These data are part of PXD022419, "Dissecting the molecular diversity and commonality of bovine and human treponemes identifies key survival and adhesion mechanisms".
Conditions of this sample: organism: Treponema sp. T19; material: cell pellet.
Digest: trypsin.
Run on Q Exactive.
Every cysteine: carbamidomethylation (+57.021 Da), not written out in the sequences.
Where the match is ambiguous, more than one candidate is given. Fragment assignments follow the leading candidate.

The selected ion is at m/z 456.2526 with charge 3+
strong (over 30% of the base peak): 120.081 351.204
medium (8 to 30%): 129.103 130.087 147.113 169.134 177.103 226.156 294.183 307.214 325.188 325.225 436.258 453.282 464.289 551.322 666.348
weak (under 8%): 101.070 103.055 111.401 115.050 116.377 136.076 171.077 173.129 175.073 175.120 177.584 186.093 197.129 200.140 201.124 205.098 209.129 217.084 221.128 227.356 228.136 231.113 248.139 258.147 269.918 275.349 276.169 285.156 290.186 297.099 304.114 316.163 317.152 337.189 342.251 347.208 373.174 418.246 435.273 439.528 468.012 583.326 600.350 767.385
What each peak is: 120.081 is imm(F), 351.204 is y3, 129.103 is y1-H2O, 147.113 is y1, 436.258 is b4-NH3, 666.348 is y6, 130.087 is y1-NH3, 551.322 is y5, 294.183 is y2, 307.214 is b3-H2O, 325.188 is int(PVQ), 325.225 is b3, 169.134 is int(PV-CO), 177.103 is int(GF-CO), 453.282 is b4, 464.289 is y4, 226.156 is b2, 173.129 is int(SI-CO), 101.070 is imm(Q), 767.385 is y7, 197.129 is int(PV), 583.326 is b5-NH3, 435.273 is b4-H2O, 201.124 is int(SI), 373.174 is int(DSIG), 600.350 is b5, 217.084 is int(TD), 304.114 is int(TDS), 228.136 is int(VQ), 205.098 is int(GF), 276.169 is y2-H2O, 200.140 is int(VQ-CO), 209.129 is b2-NH3, 258.147 is int(SIG)
Sequences that fit: {"KPVQFTDSIGFK": 0.99}
PTMs: none; Formula: C64H99N15O18; Calculated monoisotopic mass: 1365.7293 Da; Error: +4.9 ppm; Explained intensity: 87%; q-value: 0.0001; Protein match: Dipeptidase (HMPREF9195_00559, A0AA87NTU3); Protein positions: 66-77; Observed mass: 1365.736 Da